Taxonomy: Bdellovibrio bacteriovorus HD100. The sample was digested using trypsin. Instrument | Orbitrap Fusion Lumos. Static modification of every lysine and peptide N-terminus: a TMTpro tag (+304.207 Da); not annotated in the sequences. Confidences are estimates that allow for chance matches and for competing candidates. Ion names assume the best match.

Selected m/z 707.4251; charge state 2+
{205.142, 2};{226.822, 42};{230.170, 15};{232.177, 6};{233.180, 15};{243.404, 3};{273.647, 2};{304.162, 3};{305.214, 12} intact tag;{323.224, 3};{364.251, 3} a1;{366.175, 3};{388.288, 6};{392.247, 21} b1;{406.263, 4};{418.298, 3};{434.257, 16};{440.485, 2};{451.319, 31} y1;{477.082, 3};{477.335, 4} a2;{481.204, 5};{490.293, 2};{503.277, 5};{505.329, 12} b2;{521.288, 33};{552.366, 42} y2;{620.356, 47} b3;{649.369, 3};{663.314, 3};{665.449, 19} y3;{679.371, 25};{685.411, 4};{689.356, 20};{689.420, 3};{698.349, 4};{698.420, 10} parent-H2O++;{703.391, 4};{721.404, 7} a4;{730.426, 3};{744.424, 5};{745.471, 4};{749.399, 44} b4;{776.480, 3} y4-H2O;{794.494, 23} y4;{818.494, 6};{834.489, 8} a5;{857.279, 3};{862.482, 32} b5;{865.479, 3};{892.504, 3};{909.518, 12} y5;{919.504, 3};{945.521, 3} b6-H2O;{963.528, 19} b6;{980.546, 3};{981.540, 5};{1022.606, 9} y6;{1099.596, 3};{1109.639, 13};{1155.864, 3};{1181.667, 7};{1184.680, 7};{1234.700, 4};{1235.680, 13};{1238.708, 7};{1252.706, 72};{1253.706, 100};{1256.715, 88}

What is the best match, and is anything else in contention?
SLDEITK [99%]